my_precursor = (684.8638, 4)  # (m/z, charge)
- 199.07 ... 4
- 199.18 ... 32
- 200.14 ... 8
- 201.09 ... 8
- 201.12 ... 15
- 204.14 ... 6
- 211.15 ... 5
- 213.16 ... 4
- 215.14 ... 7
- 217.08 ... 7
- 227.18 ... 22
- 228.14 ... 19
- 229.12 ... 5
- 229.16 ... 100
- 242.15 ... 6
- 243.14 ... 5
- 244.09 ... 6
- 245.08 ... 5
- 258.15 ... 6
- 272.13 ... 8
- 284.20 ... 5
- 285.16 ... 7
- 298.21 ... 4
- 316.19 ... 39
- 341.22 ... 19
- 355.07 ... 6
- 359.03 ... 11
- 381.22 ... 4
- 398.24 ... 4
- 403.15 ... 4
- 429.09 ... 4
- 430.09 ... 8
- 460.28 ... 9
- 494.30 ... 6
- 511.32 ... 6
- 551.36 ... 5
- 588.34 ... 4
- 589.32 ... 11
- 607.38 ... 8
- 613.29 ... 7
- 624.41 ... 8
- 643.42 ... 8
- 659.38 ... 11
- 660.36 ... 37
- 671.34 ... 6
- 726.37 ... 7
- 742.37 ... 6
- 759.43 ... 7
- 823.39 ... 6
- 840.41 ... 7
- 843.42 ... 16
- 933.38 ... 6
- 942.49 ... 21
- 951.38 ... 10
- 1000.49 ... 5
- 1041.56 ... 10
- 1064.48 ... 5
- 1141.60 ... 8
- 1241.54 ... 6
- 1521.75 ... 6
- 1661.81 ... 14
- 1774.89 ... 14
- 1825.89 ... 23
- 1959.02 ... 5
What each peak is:
460.28	y4
589.32	y5 +E
660.36	y6 +A
759.43	y7 +V
742.37	y13^2
1000.49	y18^2
227.18	b2 +LL
341.22	b3 +N
511.32	b5 +LG
624.41	b6 +L
258.15	y2-H2O
494.30	b5-NH3
607.38	b6-NH3
199.18	a2
272.13	int(AEA)
284.20	int(LGL)
285.16	int(NLG)
398.24	int(LNLG)
Candidates, best first:
1. LLNLGLITESQAHTLEDEVAEALQ[+0.9840]K - 85%
Mods: deamidation on Q24
Molecular formula: C119H198N30O43
Precursor error: +1.2 ppm
Share of listed intensity explained: 29%
Bonds covered: 10 of 24
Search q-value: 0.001
Observed mass: 2735.426 Da
Order not shown by the fragments: L4-G5, T8-A12, H13-E18, A22-K25

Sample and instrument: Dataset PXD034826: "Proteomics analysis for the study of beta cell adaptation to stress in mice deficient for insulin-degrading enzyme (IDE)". The specimen is from Mus musculus. The proteins had been digested by trypsin. Instrument used: timsTOF. Note that fragments of known charge are reported as if singly charged.